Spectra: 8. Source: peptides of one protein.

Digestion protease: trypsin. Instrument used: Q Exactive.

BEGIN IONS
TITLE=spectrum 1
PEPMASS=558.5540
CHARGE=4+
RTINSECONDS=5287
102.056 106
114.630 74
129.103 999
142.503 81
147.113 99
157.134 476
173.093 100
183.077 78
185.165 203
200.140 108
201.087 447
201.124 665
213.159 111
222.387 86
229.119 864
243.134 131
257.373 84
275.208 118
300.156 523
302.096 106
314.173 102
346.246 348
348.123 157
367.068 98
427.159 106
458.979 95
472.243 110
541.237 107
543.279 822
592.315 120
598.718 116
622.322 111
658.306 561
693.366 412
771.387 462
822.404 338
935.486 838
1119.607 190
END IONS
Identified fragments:
147.11 y1
275.21 y2
346.25 y3
592.32 y5
693.37 y6
822.40 y7
935.49 y8
1119.61 y10
229.12 b2
472.24 b4
543.28 b5
658.31 b6
771.39 b7
129.10 y1-18
201.12 a2
173.09 int(EA-28)
183.08 int(EA-18)
185.17 int(IV-28)
200.14 int(AK)
201.09 int(EA)
213.16 int(IV)
243.13 int(LE)
300.16 int(ADI)
314.17 int(EAI)
348.12 int(TMD)
102.06 immonium E
Best hit: DLKDADIIVEAILETMDAKK, 0.99

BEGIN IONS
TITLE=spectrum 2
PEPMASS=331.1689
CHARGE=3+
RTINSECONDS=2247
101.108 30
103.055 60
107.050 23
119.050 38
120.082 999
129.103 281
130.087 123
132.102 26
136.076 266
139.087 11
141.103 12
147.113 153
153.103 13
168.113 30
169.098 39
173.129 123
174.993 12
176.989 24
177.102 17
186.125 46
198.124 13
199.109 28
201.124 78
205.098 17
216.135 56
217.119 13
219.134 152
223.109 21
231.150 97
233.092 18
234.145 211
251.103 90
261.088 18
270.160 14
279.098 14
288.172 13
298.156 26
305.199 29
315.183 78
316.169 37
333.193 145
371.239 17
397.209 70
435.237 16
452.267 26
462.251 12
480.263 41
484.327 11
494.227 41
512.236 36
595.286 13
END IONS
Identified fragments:
147.11 y1
234.15 y2
397.21 y3
199.11 y3^2
512.24 y4
186.13 b2
333.19 b3
480.26 b4
595.29 b5
129.10 y1-18
130.09 y1-17
216.14 y2-18
217.12 y2-17
494.23 y4-18
168.11 b2-18
169.10 b2-17
315.18 b3-18
316.17 b3-17
462.25 b4-18
101.11 a1
305.20 a3
452.27 a4
177.10 int(GF-28)
205.10 int(GF)
223.11 int(YS-28)
233.09 int(YS-18)
251.10 int(YS)
279.10 int(DY)
120.08 immonium F
136.08 immonium Y
Best hit: KGFFDYSK, 0.99

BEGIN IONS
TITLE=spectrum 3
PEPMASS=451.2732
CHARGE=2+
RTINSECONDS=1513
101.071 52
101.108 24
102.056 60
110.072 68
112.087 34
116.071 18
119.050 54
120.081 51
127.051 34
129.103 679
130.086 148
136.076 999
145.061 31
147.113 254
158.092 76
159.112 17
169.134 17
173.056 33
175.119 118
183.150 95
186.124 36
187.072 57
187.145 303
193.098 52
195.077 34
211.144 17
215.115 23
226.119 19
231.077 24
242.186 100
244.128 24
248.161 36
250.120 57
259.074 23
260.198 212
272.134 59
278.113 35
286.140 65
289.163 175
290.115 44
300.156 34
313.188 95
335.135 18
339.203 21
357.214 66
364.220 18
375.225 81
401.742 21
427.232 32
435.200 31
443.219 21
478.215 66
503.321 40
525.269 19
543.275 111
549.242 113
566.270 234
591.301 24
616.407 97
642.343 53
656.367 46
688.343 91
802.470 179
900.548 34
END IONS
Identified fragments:
147.11 y1
260.20 y2
375.23 y3
503.32 y4
616.41 y5
802.47 y7
401.74 y7^2
286.14 b3
642.34 b6
130.09 y1-17
242.19 y2-18
357.21 y3-18
364.22 y6-18^2
129.10 a2
300.16 int(GEL)
101.11 immonium K
102.06 immonium E
Best hit: VGELKDLK, 0.99

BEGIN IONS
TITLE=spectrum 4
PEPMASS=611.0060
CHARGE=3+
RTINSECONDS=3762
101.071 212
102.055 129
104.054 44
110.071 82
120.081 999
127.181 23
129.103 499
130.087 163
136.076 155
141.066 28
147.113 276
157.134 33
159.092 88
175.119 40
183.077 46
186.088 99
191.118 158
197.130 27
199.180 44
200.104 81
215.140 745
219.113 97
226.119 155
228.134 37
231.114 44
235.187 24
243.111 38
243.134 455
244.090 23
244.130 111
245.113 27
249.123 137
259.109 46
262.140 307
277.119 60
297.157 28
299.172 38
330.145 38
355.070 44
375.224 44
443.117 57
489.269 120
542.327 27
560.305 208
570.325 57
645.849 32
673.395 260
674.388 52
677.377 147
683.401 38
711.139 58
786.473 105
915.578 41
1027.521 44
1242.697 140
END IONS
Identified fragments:
147.11 y1
262.14 y2
375.22 y3
489.27 y4
560.31 y5
673.40 y6
786.47 y7
1242.70 y12
243.13 b2
129.10 y1-18
130.09 y1-17
244.13 y2-18
245.11 y2-17
677.38 y13-17^2
1027.52 b10-18
215.14 a2
186.09 int(QG)
191.12 int(FA-28)
200.10 int(AQ)
219.11 int(FA)
228.13 int(NL)
243.11 int(QGG)
249.12 int(EF-28)
259.11 int(EF-18)
277.12 int(EF)
299.17 int(IAN)
101.07 immonium Q
102.06 immonium E
120.08 immonium F
Best hit: IEFAQGGVDKIIANLDK, 0.99

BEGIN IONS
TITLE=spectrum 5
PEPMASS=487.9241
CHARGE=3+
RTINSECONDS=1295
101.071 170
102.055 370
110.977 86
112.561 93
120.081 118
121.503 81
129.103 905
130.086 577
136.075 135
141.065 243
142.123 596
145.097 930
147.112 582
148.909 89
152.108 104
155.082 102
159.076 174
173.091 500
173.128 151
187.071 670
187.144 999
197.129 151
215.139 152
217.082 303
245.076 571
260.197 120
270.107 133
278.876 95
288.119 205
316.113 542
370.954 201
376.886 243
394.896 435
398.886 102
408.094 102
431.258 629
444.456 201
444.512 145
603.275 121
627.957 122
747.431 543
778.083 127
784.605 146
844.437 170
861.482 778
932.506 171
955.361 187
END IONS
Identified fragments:
147.11 y1
260.20 y2
431.26 y4
747.43 y7
861.48 y8
932.51 y9
215.14 b2
129.10 y1-18
130.09 y1-17
844.44 y8-17
197.13 b2-18
187.14 a2
270.11 int(TAD-18)
288.12 int(TAD)
316.11 int(ADE)
102.06 immonium E
Best hit: ITADEANSTKGNLK, 0.99

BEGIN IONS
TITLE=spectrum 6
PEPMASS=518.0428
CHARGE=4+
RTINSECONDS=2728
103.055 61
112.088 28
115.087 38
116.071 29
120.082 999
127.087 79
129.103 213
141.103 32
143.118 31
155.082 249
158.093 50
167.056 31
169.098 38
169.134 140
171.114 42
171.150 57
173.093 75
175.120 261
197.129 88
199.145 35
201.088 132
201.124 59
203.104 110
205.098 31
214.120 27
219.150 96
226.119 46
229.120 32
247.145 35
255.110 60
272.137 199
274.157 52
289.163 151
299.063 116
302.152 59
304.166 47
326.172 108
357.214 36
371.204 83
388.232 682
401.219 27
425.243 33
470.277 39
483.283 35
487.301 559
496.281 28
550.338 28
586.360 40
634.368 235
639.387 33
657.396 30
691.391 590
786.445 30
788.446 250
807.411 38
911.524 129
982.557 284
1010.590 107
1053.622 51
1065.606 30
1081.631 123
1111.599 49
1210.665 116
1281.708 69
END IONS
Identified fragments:
175.12 y1
289.16 y2
388.23 y3
487.30 y4
634.37 y5
691.39 y6
788.45 y7
357.21 b3
586.36 b5
911.52 b8
1010.59 b9
1081.63 b10
1210.67 b11
1281.71 b12
158.09 y1-17
272.14 y2-17
371.20 y3-17
470.28 y4-17
127.09 int(PG-28)
141.10 int(AP-28)
143.12 int(VA-28)
155.08 int(PG)
169.10 int(AP)
169.13 int(PV-28)
171.11 int(VA)
171.15 int(VV-28)
173.09 int(AE-28)
197.13 int(PV)
199.15 int(VV)
201.09 int(AE)
201.12 int(LD-28)
205.10 int(GF)
214.12 int(VN)
219.15 int(FV-28)
226.12 int(APG)
229.12 int(LD)
247.15 int(FV)
302.15 int(PGF)
304.17 int(GFV)
326.17 int(PVE)
401.22 int(PGFV)
425.24 int(PVEV)
496.28 int(PVEVA)
112.09 immonium R-17
120.08 immonium F
Best hit: KLDKTPVEVAEAPGFVVNR, 0.99

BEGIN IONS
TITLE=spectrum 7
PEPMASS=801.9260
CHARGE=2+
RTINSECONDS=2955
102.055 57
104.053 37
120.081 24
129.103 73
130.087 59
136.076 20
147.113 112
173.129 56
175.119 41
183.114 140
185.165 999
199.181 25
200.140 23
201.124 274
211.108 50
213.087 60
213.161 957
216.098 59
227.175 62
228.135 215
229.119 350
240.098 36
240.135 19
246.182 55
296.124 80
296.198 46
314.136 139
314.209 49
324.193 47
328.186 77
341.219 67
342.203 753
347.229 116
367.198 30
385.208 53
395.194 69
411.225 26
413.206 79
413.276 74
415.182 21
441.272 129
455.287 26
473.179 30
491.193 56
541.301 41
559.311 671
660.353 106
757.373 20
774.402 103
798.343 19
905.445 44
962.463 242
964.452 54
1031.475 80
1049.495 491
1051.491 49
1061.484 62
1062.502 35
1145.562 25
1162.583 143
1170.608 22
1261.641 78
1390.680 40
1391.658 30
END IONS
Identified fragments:
147.11 y1
246.18 y2
347.23 y3
559.31 y5
660.35 y6
774.40 y7
905.45 y8
962.46 y9
1049.50 y10
1162.58 y11
1261.64 y12
1390.68 y13
213.16 b2
342.20 b3
441.27 b4
129.10 y1-18
130.09 y1-17
541.30 y5-18
757.37 y7-17
1145.56 y11-17
324.19 b3-18
185.17 a2
314.21 a3
413.28 a4
173.13 int(IS-28)
183.11 int(IS-18)
201.12 int(IS)
211.11 int(VE-18)
213.09 int(PD)
216.10 int(NT)
229.12 int(VE)
296.12 int(TPD-18)
314.14 int(TPD)
328.19 int(VEV)
413.21 int(PDTV)
415.18 int(TPDT)
102.06 immonium E
104.05 immonium M
Best hit: LVEVISGMNTPDTVK, 0.99

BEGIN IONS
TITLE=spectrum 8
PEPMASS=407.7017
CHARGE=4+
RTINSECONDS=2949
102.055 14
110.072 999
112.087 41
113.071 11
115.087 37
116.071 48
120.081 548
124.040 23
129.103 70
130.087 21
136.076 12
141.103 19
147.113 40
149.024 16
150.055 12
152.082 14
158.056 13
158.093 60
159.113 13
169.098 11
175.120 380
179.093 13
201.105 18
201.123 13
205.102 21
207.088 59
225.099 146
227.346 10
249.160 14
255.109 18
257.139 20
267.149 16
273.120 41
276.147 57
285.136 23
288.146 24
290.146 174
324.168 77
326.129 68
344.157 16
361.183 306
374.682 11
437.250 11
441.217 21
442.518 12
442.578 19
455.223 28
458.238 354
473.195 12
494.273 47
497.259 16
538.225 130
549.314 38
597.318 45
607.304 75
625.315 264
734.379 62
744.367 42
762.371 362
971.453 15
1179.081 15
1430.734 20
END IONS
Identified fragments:
175.12 y1
290.15 y2
361.18 y3
458.24 y4
225.10 b2
324.17 b3
437.25 b4
494.27 b5
625.32 b6
762.37 b7
455.22 b8^2
158.09 y1-17
273.12 y2-17
344.16 y3-17
441.22 y4-17
207.09 b2-18
607.30 b6-18
744.37 b7-18
597.32 a6
734.38 a7
141.10 int(PA-28)
169.10 int(PA)
257.14 int(HF-28)
285.14 int(HF)
326.13 int(GMH)
473.20 int(GMHF)
110.07 immonium H
112.09 immonium R-17
120.08 immonium F
Best hit: HSVIGMHFFNPADR, 0.99

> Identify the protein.
3-hydroxybutyryl-CoA dehydrogenase (hbd, A0A0B7GU11, Treponema phagedenis).

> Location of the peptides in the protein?
IEFAQGGVDKIIANLDK (34-50), ITADEANSTKGNLK (57-70), VGELKDLK (71-78), DLKDADIIVEAILETMDAKK (76-95), HSVIGMHFFNPADR (129-142), LVEVISGMNTPDTVK (145-159), KLDKTPVEVAEAPGFVVNR (168-186), KGFFDYSK (272-279).

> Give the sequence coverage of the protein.
Of 279 residues, they cover 112 (40%).